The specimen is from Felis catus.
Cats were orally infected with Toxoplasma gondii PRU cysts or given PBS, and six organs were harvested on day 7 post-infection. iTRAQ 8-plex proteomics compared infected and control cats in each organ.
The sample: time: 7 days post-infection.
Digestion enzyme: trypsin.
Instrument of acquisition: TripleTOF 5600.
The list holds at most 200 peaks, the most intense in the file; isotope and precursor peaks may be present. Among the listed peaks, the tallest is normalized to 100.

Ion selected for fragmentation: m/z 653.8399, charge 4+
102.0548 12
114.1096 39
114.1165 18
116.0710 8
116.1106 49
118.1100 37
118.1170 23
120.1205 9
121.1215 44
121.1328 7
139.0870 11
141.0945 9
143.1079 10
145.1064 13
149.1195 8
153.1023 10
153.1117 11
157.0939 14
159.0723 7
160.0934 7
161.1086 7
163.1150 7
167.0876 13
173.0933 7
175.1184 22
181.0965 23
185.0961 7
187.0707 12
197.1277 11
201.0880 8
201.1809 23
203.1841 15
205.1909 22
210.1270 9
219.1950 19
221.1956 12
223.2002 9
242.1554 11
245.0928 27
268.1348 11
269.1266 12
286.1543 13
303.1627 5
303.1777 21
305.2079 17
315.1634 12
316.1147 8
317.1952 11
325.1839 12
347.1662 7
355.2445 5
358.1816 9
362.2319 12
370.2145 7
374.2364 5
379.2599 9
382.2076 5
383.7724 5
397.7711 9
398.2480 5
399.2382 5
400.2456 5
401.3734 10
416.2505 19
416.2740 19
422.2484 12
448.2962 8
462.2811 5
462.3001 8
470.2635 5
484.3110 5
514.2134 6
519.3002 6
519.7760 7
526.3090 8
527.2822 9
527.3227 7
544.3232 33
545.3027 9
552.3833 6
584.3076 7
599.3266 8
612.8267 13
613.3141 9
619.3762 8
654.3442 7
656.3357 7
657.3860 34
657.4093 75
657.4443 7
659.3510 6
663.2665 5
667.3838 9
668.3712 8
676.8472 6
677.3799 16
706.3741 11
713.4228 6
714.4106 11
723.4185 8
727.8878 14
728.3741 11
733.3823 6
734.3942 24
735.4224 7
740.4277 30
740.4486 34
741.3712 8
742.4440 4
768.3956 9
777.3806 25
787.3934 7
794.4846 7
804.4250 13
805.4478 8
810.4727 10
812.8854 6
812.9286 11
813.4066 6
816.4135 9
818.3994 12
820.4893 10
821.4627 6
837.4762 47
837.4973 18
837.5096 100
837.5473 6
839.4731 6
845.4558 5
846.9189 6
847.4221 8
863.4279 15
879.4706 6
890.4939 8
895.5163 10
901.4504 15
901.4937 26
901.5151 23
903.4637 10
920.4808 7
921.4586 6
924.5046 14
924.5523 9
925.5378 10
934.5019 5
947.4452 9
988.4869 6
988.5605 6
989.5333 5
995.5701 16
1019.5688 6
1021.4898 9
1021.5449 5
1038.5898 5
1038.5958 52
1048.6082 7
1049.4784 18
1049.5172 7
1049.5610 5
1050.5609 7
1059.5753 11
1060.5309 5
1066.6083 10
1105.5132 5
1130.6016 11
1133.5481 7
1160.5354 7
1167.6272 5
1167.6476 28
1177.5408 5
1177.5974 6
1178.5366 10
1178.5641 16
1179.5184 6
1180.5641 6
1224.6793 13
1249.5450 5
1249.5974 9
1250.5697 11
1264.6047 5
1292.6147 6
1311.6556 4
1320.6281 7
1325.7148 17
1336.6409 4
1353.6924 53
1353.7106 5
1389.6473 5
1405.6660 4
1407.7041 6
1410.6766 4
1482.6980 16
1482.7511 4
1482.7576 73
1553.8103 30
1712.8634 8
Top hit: (itraq8)-GK(itraq8)EDEGEEAASPM(ox)LQIQR
Est. probability: 99%
Monoisotopic mass: 2611.3373 Da
Error: -2.6 ppm
Backbone bonds with an ion: 16 of 17
Organism: Felis catus
Precursor neutral mass: 2611.330 Da
Residues whose order the peaks leave open: Q15-I16
Matched peaks:
- 175.12: y1
- 303.18: y2
- 544.32: y4
- 657.41: y5
- 804.43: y6
- 901.49: y7
- 1059.58: y9
- 1130.60: y10
- 362.23: b1
- 397.77: b2++
- 462.30: b3++
- 1038.60: b4
- 1167.65: b5
- 1224.68: b6
- 612.83: b6++
- 1353.69: b7
- 1482.76: b8
- 1553.81: b9
- 812.93: b10++
- 286.15: y2-NH3
- 399.24: y3-NH3
- 526.31: y4-H2O
- 837.50: y7-CH4SO
- 995.57: y9-CH4SO
- 1066.61: y10-CH4SO
- 733.38: b8-NH3++
- 768.40: b9-H2O++
- 847.42: b11-H2O++
- 1325.71: a7
- 316.11: int. EGE
- 358.18: int. PM(ox)L
- 599.33: int. PM(ox)LQI
- 677.38: int. K(itraq8)ED
- 102.05: E immonium
- 114.11: tag reporter
- 114.12: tag reporter
- 116.11: tag reporter
- 118.11: tag reporter
- 118.12: tag reporter
- 120.12: tag reporter
- 121.12: tag reporter